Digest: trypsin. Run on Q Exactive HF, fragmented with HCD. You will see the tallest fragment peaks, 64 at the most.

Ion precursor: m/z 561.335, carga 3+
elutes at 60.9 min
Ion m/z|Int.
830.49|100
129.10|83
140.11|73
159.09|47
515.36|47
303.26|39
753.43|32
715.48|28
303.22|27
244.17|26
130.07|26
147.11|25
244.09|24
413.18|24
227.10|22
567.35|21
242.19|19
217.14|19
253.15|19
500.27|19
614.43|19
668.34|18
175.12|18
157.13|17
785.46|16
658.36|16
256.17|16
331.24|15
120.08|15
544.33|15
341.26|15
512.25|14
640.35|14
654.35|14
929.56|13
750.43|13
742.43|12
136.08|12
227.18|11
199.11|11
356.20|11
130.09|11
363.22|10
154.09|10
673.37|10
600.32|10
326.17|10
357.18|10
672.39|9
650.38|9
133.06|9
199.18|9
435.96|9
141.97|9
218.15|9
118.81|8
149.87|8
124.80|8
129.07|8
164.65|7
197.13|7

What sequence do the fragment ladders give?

The neutral mass is 1680.983 Da for the 3+ precursor at m/z 561.335.

Take water plus a proton (19.018) as the start and read the y series from the C-terminus:
y1 147.11: +128.09 = K
y2 218.15: +71.04 = A
y3 331.24: +113.09 = L/I
y(n) 515.36: +184.12 = maybe A + L/I; order not shown
y(n) 614.43: +99.07 = V
y(n) 715.48: +101.05 = T
y(n) 830.49: +115.01 = D
y(n) 929.56: +99.07 = V
Taking the last y ion from MH+ leaves 752.43 = a gap that this step does not resolve

From the N-terminus, the b series, with one proton (1.007) as its origin:
b2 242.19: +241.18 = maybe K + L/I; order not shown
b3 341.26: +99.07 = V
b5 567.35: +226.09 = maybe E + P; order not shown
b6 753.43: +186.08 = W

These singly charged ions give only part of the sequence: [241.18]V[226.09]WVDTV[184.12]LAK. L stands for leucine or isoleucine, which have the same mass.

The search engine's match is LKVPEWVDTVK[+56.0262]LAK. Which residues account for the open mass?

241.18: LK, 241.179 by calculation
226.09: PE, 226.095 by calculation
184.12: K[+56.0262], 184.121 by calculation
Total: 1680.981 Da calculated, 1680.983 Da from the precursor.

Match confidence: 90%
Marked peaks: 830.49 = y7 | 129.10 = y1-H2O | 159.09 = imm(W) | 515.36 = y4 | 753.43 = b6 | 715.48 = y6 | 147.11 = y1 | 413.18 = int PEW | 567.35 = b5 | 242.19 = b2 | 500.27 = int DTVK[+56.0262] | 614.43 = y5 | 331.24 = y3 | 341.26 = b3 | 512.25 = int VPEW | 929.56 = y8 | 130.09 = y1-NH3 | 326.17 = int VPE | 218.15 = y2